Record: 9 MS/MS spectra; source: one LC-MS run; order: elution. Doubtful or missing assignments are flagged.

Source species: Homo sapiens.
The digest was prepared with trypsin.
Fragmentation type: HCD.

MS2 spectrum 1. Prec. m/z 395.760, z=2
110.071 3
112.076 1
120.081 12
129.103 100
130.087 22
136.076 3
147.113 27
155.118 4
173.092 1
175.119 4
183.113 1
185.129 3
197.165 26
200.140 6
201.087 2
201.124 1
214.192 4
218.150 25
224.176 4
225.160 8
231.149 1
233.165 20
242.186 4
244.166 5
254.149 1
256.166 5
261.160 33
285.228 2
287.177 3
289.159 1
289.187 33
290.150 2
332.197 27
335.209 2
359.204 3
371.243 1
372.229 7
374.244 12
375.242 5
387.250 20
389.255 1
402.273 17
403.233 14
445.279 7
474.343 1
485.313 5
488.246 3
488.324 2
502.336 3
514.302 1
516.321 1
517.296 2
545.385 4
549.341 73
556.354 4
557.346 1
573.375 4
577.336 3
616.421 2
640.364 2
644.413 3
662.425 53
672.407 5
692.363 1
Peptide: KIFLAAK (90%)
Assignments:
129.103  y1-H2O
549.341  y5
662.425  y6
261.160  int. IF
289.187  y3
147.113  y1
332.197  int. FLA
218.150  y2
130.087  y1-NH3
233.165  int. IF-CO
387.250  prec-NH3^2
402.273  y4
403.233  int. FLAA
374.244  int. IFL
120.081  imm F
225.160  b2-NH3
445.279  int. IFLA
372.229  b3-NH3
200.140  y2-H2O
256.166  int. LAA
485.313  b4-NH3
224.176  b2-H2O
556.354  b5-NH3
573.375  b5
214.192  a2
545.385  a5
242.186  b2
185.129  int. LA
502.336  b4
644.413  b6
616.421  a6
389.255  b3
201.124  y2-NH3
474.343  a4
371.243  b3-H2O

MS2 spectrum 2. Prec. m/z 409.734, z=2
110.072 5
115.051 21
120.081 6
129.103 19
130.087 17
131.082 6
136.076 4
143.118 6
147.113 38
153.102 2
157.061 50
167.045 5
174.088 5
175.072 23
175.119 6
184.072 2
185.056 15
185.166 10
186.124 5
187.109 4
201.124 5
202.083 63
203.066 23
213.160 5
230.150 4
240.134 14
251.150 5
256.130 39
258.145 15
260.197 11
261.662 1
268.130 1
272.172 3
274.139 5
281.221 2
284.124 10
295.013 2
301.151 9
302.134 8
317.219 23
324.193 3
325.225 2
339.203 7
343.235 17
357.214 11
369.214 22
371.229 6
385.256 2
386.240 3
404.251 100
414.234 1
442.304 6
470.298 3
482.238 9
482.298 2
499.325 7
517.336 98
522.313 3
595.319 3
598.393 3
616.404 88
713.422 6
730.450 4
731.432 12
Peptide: SN(deam)VLSGIK (80%) or SNVLSGIK selected as M+1 (20%)
The extra dalton could be deamidation or an isotope peak.
Assignments (first sequence):
404.251  y4
517.336  y5
616.404  y6
147.113  y1
203.066  b2
317.219  y3
175.072  a2
129.103  y1-H2O
130.087  y1-NH3
185.056  b2-H2O
258.145  int. LSG
240.134  int. LSG-H2O
731.432  y7
357.214  y7-H2O^2
260.197  y2
284.124  b3-H2O
185.166  int. VL-CO
302.134  b3
499.325  y5-H2O
371.229  int. LSGI
713.422  y7-H2O
213.160  int. VL
274.139  a3
201.124  int. LS
386.240  y4-H2O
598.393  y6-H2O

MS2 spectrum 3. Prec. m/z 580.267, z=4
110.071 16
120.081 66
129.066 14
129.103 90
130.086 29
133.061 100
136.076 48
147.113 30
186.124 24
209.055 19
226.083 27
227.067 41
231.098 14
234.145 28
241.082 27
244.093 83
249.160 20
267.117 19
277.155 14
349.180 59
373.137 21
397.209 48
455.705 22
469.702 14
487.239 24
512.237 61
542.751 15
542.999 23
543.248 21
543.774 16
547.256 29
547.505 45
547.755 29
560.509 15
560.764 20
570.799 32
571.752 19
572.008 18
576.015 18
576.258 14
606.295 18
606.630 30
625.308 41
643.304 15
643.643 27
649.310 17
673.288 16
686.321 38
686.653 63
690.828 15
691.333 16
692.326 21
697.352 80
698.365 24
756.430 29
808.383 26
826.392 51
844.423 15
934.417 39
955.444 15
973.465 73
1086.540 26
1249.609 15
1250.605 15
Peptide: DQEEGKNHMYLFEGKDYSK (99%)
Assignments:
129.103  y1-H2O
244.093  b2
697.352  y6
973.465  y8
120.081  imm F
512.237  y4
349.180  y6^2
826.392  y7
136.076  imm Y
397.209  y3
227.067  b2-NH3
625.308  y10^2
147.113  y1
606.630  y15^3 iso1
130.086  y1-NH3
234.145  y2
226.083  b2-H2O
1086.540  y9
808.383  y7-H2O
186.124  int. GK
487.239  y8^2
692.326  y17^3
373.137  b3
249.160  int. YL-CO
606.295  y15^3
576.015  prec-NH3^4
649.310  y16^3
691.333  y11^2 iso1
543.774  y9^2
110.071  imm H
1250.605  y10 iso1
690.828  y11^2
955.444  y8-H2O
1249.609  y10
469.702  b8^2
277.155  int. YL

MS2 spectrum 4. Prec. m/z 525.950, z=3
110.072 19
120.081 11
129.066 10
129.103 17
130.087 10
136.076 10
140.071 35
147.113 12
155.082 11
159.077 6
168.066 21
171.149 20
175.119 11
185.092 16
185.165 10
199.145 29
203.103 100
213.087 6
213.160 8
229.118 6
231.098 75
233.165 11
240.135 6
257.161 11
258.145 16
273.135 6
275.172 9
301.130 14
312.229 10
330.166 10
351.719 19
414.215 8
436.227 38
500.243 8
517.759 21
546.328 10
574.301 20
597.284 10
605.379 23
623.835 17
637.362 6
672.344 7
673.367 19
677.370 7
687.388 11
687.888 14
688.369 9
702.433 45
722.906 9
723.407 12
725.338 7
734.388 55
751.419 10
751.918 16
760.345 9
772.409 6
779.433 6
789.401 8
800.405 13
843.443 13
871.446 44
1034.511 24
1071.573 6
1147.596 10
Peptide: TEVVIYHGMSALQK (90%)
Assignments:
203.103  a2
231.098  b2
734.388  y7
871.446  y8
436.227  y8^2
199.145  int. VV
1034.511  y9
517.759  y9^2
171.149  int. VV-CO
574.301  y10^2
673.367  y12^2
110.072  imm H
129.103  y1-H2O
623.835  y11^2
258.145  y2-NH3
301.130  int. YH
147.113  y1
257.161  y2-H2O
130.087  y1-NH3
330.166  b3
312.229  int. VVI
546.328  y5
1147.596  y10
185.165  int. VI-CO
136.076  imm Y
275.172  y2
414.215  int. IYH
213.160  int. VI
677.370  y6
229.118  int. EV
273.135  int. YH-CO
213.087  b2-H2O
159.077  int. SA

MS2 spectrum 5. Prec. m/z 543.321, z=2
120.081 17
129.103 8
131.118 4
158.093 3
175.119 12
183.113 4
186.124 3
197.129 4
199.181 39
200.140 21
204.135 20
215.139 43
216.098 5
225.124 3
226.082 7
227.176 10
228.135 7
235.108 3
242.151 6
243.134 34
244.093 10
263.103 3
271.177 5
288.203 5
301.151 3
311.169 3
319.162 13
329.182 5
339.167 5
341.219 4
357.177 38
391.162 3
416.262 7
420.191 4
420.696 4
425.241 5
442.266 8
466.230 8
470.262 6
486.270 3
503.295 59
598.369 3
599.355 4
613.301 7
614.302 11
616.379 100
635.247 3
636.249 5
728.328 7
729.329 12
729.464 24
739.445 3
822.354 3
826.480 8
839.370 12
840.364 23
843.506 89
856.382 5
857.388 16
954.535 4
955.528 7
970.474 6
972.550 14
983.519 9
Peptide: LQ(deam)NILSQLR (99%)
Assignments:
616.379  y5
843.506  y7
503.295  y4
215.139  a2
199.181  int. IL-CO
357.177  b3
243.134  b2
729.464  y6
200.140  int. NI-CO
972.550  y8
175.119  y1
244.093  int. Q(deam)N
227.176  int. IL
826.480  y7-NH3
442.266  a4
228.135  int. NI
416.262  y3
955.528  y8-NH3
470.262  b4
242.151  int. QL
288.203  y2
339.167  b3-H2O
271.177  y2-NH3
329.182  a3
216.098  int. SQ
599.355  y5-NH3
954.535  y8-H2O
341.219  int. NIL
486.270  y4-NH3
598.369  y5-H2O
158.093  y1-NH3
225.124  b2-H2O

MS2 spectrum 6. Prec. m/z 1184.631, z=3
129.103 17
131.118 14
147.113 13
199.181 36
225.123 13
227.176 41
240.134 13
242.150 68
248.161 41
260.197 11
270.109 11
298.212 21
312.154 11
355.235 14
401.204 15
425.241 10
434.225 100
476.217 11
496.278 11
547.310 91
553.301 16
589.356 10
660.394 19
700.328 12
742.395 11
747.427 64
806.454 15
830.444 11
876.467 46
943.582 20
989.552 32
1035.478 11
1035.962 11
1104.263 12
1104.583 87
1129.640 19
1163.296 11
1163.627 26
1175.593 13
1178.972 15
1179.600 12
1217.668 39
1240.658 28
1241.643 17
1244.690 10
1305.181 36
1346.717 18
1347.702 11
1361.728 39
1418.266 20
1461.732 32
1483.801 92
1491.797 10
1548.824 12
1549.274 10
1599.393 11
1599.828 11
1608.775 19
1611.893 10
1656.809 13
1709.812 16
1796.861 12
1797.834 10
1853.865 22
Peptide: LQLTNM(ox)IIEGGHFTLGAQKPAADADLQLSEILK (99%)
Assignments:
1483.801  y14
242.150  b2
1361.728  y26^2
1305.181  y25^2
1240.658  y24^2
1163.627  prec-CH4SO^3 iso1
943.582  y8
1418.266  y27^2
1129.640  y10
129.103  y1-H2O
553.301  b5-NH3
806.454  y15^2
355.235  b3
147.113  y1
225.123  b2-NH3
240.134  int. PAA
700.328  b6-NH3
1548.824  y29^2
830.444  b7
1163.296  prec-CH4SO^3
260.197  y2
742.395  y14^2
476.217  int. LTNM(ox)
1491.797  y28^2
589.356  y5
1611.893  y15
1244.690  y11
Probable co-eluting peptide: LLASEGSTM(ox)DEIDLESILGETK, charge 2, m/z 1184.08; its peaks: b2 227.176, y2 248.161, b3 298.212, y4 434.225, y5 547.310, y6 660.394, y7 747.427, y8 876.467, y9 989.552, y10 1104.583, y11 1217.668, y13 1461.732, y14 1608.775, y15 1709.812, y17 1853.865

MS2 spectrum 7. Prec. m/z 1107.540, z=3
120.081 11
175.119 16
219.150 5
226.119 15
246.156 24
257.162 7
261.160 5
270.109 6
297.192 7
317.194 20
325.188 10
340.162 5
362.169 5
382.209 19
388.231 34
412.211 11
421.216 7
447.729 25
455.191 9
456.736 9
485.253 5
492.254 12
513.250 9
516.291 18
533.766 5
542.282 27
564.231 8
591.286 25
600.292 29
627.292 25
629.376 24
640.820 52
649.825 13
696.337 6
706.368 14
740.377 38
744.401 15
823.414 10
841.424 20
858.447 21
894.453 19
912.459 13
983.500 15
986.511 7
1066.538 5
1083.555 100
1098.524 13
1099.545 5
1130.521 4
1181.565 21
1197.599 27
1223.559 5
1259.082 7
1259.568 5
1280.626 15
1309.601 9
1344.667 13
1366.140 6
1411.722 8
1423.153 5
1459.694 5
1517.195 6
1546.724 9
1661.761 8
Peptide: (ac)-AGGVGMNLTAADTVIFVDSDFNPQNDLQAAAR (90%)
Assignments:
1083.555  y10
388.231  y4
542.282  y10^2
1197.599  y11
246.156  y2
629.376  y6
858.447  y8
841.424  y8-NH3
317.194  y3
516.291  y5
175.119  y1
226.119  int. PQ
744.401  y7
1344.667  y12
120.081  imm F
455.191  int. PQND
1546.724  y14
1661.761  y15
421.216  y8-NH3^2
986.511  y9
696.337  int. PQNDLQ
362.169  int. FVD
261.160  int. IF
340.162  int. NPQ
533.766  y10-NH3^2
1459.694  y13
1066.538  y10-NH3

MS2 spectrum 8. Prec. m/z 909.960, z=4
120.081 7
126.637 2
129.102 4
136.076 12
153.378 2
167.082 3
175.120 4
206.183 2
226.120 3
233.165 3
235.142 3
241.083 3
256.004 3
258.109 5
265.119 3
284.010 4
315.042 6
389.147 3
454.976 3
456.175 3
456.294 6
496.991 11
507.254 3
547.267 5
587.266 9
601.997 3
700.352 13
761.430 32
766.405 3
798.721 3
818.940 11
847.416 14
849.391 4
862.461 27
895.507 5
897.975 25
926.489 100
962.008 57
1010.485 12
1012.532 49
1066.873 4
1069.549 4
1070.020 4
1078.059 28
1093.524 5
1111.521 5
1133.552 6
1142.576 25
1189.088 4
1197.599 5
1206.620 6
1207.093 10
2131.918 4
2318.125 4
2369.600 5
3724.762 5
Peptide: DKDDILFYTLQEMTAGASDYFSLVSVNRPALR selected as M+1 (85%)
Assignments:
926.489  y17^2
962.008  y18^2
1012.532  y19^2
761.430  y13^2
1078.059  y20^2
862.461  y15^2
1142.576  y21^2
897.975  y16^2
847.416  b7
700.352  b6
1010.485  b8
136.076  imm Y
818.940  y14^2
587.266  b5
120.081  imm F
456.294  y4
1111.521  b9
258.109  int. QE
547.267  b9-H2O^2
1197.599  y22-H2O^2
895.507  y8-NH3
1093.524  b9-H2O
1069.549  y20-NH3^2
175.120  y1
226.120  b2-H2O
456.175  b4-H2O
389.147  int. QEM
265.119  int. YT

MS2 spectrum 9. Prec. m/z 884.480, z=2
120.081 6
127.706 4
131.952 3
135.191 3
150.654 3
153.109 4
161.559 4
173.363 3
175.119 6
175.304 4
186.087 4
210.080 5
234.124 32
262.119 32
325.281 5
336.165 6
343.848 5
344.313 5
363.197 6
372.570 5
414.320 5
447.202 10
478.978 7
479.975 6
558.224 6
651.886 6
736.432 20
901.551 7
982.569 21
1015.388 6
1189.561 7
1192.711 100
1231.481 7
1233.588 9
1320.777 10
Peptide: NFGQQPIFVFLLSTR selected as M+1 (85%)
Assignments:
1192.711  y10
234.124  a2
262.119  b2
982.569  y8
736.432  y6
1320.777  y11
447.202  b4
558.224  b5-NH3
651.886  y11-H2O^2
120.081  imm F
175.119  y1
363.197  y3
186.087  int. GQ